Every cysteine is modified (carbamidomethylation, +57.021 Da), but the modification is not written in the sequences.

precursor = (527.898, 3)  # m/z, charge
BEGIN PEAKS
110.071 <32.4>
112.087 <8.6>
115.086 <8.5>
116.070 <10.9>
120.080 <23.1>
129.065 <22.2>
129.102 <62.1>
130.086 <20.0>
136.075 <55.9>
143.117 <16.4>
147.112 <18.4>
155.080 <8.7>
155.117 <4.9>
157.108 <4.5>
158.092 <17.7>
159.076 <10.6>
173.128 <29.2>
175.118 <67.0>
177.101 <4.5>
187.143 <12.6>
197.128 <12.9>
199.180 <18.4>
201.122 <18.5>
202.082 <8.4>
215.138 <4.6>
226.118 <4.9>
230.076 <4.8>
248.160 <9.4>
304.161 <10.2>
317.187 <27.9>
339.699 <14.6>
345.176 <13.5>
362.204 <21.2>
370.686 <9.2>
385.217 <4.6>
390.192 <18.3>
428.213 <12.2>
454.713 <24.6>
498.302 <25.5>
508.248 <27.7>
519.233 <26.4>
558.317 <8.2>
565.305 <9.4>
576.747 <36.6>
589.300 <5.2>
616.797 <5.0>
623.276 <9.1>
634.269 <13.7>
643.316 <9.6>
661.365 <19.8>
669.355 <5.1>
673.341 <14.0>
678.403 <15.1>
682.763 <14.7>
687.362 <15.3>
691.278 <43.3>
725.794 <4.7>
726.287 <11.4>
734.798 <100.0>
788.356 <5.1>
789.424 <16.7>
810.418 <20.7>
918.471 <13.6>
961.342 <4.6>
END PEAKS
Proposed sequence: LSNDDEERDGFER
Est. probability: 0.99
Chemical formula: C63H96N20O28
Calculated mass: 1580.6703 Da
Cleavages seen: 11 of 12
Protein match: glutamate synthase (ferredoxin) (PHATRDRAFT_56605, B7FPU3)
Location: 226-238
Species: Phaeodactylum tricornutum
Neutral mass: 1580.672 Da
Peak assignments: 175.118 y1 | 304.161 y2 | 226.118 y3^2 | 508.248 y4 | 623.276 y5 | 390.192 y6^2 | 454.713 y7^2 | 519.233 y8^2 | 576.747 y9^2 | 691.278 y11^2 | 734.798 y12^2 | 201.122 b2 | 157.108 y1-18 | 158.092 y1-17 | 682.763 y11-17^2 | 725.794 y12-18^2 | 726.287 y12-17^2 | 173.128 a2 | 202.082 internal SN | 230.076 internal ND | 112.087 immonium R-17 | 120.080 immonium F

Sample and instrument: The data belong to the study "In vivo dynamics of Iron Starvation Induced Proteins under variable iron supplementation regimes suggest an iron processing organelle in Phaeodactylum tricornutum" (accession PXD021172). The origin of the sample is Phaeodactylum tricornutum. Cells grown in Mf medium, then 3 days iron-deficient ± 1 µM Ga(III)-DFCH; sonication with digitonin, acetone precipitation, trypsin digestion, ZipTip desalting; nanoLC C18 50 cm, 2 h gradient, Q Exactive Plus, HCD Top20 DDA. Recorded for this sample: material: cells. Proteins were subjected to digestion with trypsin. The mass spectrometer was Q Exactive Plus.